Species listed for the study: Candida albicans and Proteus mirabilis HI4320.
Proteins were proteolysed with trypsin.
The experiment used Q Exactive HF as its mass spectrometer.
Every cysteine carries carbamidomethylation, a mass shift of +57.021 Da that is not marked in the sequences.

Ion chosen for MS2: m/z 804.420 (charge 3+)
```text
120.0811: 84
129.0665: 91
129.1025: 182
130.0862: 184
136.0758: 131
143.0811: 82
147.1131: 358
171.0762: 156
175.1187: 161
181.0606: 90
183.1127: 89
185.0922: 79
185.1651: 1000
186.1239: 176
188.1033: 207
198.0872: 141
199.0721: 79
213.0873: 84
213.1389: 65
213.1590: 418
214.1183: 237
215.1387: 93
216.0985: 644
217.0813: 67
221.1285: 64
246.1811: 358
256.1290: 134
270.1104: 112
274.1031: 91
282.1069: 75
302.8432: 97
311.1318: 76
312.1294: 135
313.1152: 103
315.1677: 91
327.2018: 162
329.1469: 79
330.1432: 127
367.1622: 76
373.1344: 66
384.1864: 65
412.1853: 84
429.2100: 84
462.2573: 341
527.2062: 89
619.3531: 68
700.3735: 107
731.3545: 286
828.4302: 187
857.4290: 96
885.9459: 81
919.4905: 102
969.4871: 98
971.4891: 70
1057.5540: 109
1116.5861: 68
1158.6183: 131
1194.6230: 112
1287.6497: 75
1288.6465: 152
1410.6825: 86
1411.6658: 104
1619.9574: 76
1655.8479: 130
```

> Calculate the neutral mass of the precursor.
2410.238 Da, where the mass equals 3 times (m/z − 1.00728).

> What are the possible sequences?
LVNTNVDPSALETGRIPGDSEVK (confidence 99%)

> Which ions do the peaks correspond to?
147.11 y1; 246.18 y2; 462.26 y4; 731.35 y7; 1057.55 y10; 1158.62 y11; 1287.65 y12; 1655.85 y16; 828.43 y16^2+; 885.95 y17^2+; 213.16 b2; 327.20 b3; 129.10 y1-H2O; 130.09 y1-NH3; 185.17 a2; 185.09 int PS; 186.12 int VN-CO; 188.10 int NT-CO; 198.09 int NT-H2O; 199.07 int SE-H2O; 213.09 int DP; 214.12 int VN; 216.10 int NT; 217.08 int SE; 256.13 int PSA; 315.17 int VNT; 329.15 int NVD; 429.21 int VNTN

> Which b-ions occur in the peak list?
b2 and b3.

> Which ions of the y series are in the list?
y1, y2, y4, y7, y10, y11, y12, y16 and y17.